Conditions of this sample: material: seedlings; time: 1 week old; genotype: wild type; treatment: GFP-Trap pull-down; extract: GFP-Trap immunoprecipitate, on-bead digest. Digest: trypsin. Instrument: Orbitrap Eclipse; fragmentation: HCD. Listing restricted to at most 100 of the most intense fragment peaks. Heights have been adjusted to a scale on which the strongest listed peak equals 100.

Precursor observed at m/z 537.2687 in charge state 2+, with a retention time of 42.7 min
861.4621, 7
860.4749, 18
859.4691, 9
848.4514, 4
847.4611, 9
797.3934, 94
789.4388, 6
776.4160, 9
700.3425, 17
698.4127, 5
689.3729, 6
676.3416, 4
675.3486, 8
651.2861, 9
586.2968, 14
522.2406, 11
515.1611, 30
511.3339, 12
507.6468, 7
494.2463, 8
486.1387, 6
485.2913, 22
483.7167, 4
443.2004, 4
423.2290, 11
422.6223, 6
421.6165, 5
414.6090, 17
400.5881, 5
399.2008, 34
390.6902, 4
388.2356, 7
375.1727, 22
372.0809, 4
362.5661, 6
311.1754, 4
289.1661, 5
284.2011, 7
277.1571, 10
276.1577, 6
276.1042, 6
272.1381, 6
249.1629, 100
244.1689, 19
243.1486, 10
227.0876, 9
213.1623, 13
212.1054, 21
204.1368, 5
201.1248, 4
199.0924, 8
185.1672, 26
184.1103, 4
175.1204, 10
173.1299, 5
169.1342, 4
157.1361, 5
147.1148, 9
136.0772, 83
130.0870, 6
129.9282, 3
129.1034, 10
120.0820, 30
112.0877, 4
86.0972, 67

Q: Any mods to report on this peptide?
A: No reportable modification.

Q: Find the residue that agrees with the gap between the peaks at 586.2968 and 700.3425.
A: The gap comes to 114.0457. The residue that fits is asparagine (N), residue mass 114.0429.

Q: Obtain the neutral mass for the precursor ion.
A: 1072.523 Da, where the mass equals 2 times (m/z − 1.00728).

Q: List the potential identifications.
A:
1. YIPNYFEK (confidence 99%)

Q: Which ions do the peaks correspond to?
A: 249.16 = a2, 797.39 = y6, 136.08 = immonium Y, 86.10 = immonium L/I, 399.20 = y6++, 120.08 = immonium F, 375.17 = int(PNY), 212.11 = int(PN), 700.34 = y5, 586.30 = y4, 423.23 = y3, 522.24 = int(PNYF), 277.16 = b2, 129.10 = y1-H2O, 147.11 = y1, 651.29 = int(PNYFE), 276.16 = y2, 130.09 = y1-NH3, 390.69 = y6-NH3++, 184.11 = int(PN-CO)

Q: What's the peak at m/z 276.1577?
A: m/z 276.1577 is labelled y2, which refers to the last 2 residues (EK), charge 1+.

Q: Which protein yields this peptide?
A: tRNA (guanine-N(7)-)-methyltransferase (At5g24840, Q8GXB7), residues 132 to 139 (other genes whose proteins hold it: 2).

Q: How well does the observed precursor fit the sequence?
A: Calc. m/z 537.2687, error -0.1 ppm.